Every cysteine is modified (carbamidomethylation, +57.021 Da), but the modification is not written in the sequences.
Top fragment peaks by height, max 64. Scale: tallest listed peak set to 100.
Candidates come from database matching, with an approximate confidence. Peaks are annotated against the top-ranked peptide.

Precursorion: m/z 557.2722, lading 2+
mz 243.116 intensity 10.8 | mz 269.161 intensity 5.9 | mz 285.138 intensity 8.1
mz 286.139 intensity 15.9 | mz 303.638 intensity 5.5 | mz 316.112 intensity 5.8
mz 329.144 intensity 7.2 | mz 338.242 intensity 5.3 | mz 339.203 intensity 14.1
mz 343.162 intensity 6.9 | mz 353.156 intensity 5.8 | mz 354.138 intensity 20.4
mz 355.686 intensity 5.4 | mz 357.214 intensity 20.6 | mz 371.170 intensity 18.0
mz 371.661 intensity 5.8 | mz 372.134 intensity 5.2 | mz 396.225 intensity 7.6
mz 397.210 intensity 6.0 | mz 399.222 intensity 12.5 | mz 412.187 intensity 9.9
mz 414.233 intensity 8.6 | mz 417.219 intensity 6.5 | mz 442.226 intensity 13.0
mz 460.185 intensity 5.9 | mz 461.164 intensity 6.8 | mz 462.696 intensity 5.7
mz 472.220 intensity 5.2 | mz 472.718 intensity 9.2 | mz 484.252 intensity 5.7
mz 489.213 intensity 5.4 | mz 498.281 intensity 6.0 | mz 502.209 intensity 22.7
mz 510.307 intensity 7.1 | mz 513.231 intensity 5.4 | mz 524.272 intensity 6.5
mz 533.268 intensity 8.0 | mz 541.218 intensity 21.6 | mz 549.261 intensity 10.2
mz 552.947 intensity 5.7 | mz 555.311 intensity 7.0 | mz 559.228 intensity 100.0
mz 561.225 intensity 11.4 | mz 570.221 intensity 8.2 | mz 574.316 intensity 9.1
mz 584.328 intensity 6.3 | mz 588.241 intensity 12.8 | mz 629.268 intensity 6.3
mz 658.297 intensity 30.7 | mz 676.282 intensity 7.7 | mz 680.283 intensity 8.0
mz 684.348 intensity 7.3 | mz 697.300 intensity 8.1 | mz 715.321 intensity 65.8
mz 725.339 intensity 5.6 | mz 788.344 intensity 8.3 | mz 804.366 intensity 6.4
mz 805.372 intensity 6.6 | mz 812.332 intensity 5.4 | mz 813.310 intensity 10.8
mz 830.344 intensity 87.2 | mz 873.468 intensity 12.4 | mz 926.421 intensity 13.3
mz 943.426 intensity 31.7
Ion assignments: 371.170 y3 | 502.209 y4 | 559.228 y5 | 658.297 y6 | 715.321 y7 | 830.344 y8 | 943.426 y9 | 472.220 y9++ | 399.222 b4 | 555.311 b6 | 353.156 y3-H2O | 354.138 y3-NH3 | 541.218 y5-H2O | 697.300 y7-H2O | 812.332 y8-H2O | 813.310 y8-NH3 | 926.421 y9-NH3 | 286.139 int LDG | 329.144 int DGVG
Top hit: GLLDGVGMQSH, 0.99
PTMs: none
Elemental formula: C46H76N14O16S
Share of listed intensity explained: 58%
Bonds covered: 7 of 10
Protein's organism: Acetivibrio thermocellus
Stretches of unproven order: G1-L2, Q9-H11

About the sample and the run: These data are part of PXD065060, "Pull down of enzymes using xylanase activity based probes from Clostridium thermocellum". Origin (species): Acetivibrio thermocellus DSM 2360. Experimental condition: strain: DSM 2360; material: secretome; medium: MTC medium with cellobiose. Proteolysis was carried out with trypsin. Which instrument? timsTOF HT.